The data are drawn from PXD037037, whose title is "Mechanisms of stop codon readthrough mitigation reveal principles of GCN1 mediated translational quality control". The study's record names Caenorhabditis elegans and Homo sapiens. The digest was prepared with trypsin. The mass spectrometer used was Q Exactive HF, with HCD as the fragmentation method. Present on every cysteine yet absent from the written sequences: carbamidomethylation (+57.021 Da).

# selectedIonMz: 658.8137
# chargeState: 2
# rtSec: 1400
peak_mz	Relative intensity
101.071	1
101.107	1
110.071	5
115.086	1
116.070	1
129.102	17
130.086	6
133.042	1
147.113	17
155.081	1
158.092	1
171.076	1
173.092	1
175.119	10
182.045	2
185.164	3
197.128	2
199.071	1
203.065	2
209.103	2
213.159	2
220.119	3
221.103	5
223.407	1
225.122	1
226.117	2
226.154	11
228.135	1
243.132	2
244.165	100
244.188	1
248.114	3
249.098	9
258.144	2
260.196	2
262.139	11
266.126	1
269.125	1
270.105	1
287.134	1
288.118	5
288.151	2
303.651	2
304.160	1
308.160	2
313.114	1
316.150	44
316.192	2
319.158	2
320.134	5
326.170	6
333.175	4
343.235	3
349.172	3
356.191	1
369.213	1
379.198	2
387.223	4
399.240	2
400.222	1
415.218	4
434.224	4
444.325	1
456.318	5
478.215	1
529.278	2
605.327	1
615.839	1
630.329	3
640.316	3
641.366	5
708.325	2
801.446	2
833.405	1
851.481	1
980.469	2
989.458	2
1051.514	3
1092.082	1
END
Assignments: 147.113 (y1); 262.139 (y2); 349.172 (y3); 478.215 (y4); 833.405 (y7); 980.469 (y8); 1051.514 (y9); 266.126 (b2); 129.102 (y1-H2O); 130.086 (y1-NH3); 248.114 (b2-H2O); 249.098 (b2-NH3); 320.134 (b3-NH3); 708.325 (b6-H2O); 101.071 (a1); 101.107 (Imm-K); 110.071 (Imm-H)
Peptide call: QHAFNQLESDK
Est. probability: 0.99
Alternatives: none close
Molecular formula: C56H85N17O20 | Calculated monoisotopic mass: 1315.6157 Da | Bonds covered: 7 of 10 | Taxon: Homo sapiens | Neutral mass: 1315.613 Da | Residues the ladder does not order: Q1-H2, N5-L7